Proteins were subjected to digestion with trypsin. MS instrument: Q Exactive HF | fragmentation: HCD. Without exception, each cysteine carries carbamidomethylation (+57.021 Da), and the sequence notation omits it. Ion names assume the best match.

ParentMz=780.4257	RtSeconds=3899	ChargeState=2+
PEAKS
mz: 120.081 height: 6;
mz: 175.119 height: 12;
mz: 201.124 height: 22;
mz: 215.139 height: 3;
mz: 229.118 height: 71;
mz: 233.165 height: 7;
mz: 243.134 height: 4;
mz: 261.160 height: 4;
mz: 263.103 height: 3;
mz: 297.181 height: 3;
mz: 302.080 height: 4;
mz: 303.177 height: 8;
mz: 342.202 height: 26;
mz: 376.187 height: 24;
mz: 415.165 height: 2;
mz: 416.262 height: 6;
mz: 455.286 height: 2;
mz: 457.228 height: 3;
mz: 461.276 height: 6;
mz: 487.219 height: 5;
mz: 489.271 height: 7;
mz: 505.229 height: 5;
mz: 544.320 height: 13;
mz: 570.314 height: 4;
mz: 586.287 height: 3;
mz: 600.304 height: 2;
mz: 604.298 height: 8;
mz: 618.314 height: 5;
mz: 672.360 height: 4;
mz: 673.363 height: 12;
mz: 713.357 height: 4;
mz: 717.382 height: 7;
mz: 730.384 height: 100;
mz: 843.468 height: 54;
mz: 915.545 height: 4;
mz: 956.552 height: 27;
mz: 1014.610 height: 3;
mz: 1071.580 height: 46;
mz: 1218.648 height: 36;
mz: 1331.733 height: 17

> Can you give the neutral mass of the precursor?
Evaluating 2 × (m/z − 1.00728) gives 1558.837 Da.

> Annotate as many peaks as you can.
730.384	y6
229.118	b2
843.468	y7
1071.580	y9
1218.648	y10
956.552	y8
342.202	b3
376.187	int. LFD
201.124	a2
1331.733	y11
544.320	y4
673.363	y5
175.119	y1
303.177	y2
604.298	b5
233.165	int. LF-CO
717.382	b6
489.271	b4
120.081	imm F
416.262	y3
461.276	a4
505.229	int. ELFD
243.134	int. EL
713.357	y6-NH3
261.160	int. LF
586.287	b5-H2O
263.103	int. FD
215.139	int. EL-CO

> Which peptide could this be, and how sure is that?
VELFDLLGEQLQR (99%)

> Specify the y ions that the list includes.
y1, y2, y3, y4, y5, y6, y7, y8, y9, y10 and y11.